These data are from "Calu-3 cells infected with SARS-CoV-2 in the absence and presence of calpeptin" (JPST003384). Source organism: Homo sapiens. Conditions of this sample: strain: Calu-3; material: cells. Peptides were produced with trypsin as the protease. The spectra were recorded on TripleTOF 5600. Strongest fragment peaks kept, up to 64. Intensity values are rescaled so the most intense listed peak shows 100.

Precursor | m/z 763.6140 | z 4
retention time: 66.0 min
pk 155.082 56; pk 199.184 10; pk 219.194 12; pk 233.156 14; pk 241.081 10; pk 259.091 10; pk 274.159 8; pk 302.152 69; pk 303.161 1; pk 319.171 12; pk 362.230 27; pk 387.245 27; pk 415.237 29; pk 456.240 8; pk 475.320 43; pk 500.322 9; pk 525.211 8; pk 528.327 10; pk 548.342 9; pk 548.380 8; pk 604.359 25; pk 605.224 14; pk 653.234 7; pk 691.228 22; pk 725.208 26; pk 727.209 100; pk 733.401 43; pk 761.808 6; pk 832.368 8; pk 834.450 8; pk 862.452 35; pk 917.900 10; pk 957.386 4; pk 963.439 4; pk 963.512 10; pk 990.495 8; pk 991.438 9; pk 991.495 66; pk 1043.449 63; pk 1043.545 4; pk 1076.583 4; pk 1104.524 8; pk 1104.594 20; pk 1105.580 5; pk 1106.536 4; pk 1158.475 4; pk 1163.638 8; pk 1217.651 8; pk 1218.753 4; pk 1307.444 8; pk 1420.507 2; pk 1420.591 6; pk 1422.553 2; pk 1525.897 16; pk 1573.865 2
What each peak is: y3 +SGR = 319.171; y4 +H = 456.240; y5 +C[+45.9877] = 605.224; y7 +NL = 832.368; y9 +PN = 1043.449; y10 +D = 1158.475; y16++ = 917.900; b1 +[+304.2054]-G = 362.230; b2 +I = 475.320; b3 +E = 604.359; b4 +E = 733.401; b5 +E = 862.452; b6 +E = 991.495; b7 +I = 1104.594; b8 +L = 1217.651; a5 = 834.450; a7 = 1076.583; int(PG) = 155.082; int(EE-H2O) = 241.081; int(EE) = 259.091
Best candidate: [+304.2054]-GIEEEEILPGFILC[+45.9877]DPNNLC[+45.9877]HSGR
Match confidence: 99%
Molecular formula: C123[13C]7H207N34[15N]O41S4 | Intensity explained: 50% | Cleavages seen: 14 of 23 | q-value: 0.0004 | Taxon: Homo sapiens | Precursor neutral mass: 3050.427 Da | Order not shown by the fragments: P9-C14, P16-N17, N18-L19, S22-R24